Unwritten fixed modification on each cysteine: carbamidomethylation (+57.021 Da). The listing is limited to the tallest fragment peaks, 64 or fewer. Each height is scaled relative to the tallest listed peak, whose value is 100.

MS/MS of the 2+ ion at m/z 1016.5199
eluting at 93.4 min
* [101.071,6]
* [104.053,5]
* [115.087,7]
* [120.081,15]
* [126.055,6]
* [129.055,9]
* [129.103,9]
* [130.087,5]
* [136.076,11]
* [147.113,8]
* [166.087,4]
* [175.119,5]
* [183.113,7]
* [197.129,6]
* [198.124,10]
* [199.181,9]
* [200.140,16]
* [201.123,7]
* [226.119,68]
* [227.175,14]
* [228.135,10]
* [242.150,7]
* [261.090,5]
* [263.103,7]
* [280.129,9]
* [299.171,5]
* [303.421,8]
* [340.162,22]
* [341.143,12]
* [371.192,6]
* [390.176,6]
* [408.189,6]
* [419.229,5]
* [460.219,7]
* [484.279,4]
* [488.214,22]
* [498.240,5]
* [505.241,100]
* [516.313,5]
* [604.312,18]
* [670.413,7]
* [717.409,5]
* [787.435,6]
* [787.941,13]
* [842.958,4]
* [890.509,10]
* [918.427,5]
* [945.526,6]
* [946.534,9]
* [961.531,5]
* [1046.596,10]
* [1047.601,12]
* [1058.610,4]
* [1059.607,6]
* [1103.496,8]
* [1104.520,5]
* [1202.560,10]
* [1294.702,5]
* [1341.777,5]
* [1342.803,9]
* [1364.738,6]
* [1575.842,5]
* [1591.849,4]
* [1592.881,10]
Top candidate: VFDGELQEGQVLIVPQNF (prob. 0.90)
Modified residues: none | Mass error: -3.0 ppm | Bond coverage: 8 of 17 | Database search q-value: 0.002 | Precursor neutral mass: 2031.025 Da | Specificity: one end was not made by the enzyme
Interpreted peaks: immonium Q 101.071, immonium F 120.081, y1 166.087, y2-NH3 263.103, y2 280.129, PQN internal 340.162, ELQ internal 371.192, y3-H2O 390.176, y3 408.189, y4-NH3 488.214, y4 505.241, y5 604.312, b8 918.427, b10 1103.496, b11 1202.560

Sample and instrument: Proteins were digested with trypsin. Fragmentation type: HCD.